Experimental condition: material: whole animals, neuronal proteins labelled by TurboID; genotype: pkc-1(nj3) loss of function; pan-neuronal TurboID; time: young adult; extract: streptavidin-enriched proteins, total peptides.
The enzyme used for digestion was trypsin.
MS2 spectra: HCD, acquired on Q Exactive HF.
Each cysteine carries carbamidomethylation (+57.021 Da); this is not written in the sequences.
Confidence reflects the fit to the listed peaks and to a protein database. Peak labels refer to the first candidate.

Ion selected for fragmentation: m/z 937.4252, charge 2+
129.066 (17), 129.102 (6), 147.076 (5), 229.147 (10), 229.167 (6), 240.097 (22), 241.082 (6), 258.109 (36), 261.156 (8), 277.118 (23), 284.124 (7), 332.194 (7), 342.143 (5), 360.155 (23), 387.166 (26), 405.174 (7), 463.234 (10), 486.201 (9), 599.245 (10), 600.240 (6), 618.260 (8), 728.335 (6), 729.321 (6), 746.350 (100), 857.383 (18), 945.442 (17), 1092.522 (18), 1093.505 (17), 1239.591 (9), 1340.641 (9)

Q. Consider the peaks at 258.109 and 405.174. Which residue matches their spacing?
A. Gap of 147.065 observed, consistent with residue mass 147.068 for phenylalanine (F).

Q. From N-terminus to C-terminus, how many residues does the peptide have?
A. It contains 16 residues.

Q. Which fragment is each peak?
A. y(1)-H2O+ = 129.10; b(2)-H2O+ = 240.10; b(2)-NH3+ = 241.08; b(2)+ = 258.11; y(2)+ = 261.16; int FE = 277.12; int PGE = 284.12; y(3)+ = 332.19; b(3)-H2O+ = 387.17; b(3)+ = 405.17; y(4)+ = 463.23; int PGEMA = 486.20; y(7)-H2O+ = 728.34; y(7)-NH3+ = 729.32; y(7)+ = 746.35; y(8)-NH3+ = 857.38; y(9)+ = 945.44; y(10)+ = 1092.52; y(11)+ = 1239.59; y(12)+ = 1340.64

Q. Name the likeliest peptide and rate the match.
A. {"EQFETFFAQPGEMANK": "99%"}

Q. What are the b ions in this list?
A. b2 and b3.

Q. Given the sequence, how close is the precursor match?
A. We calculate m/z 937.4249, so the error is +0.3 ppm.

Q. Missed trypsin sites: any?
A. No, none.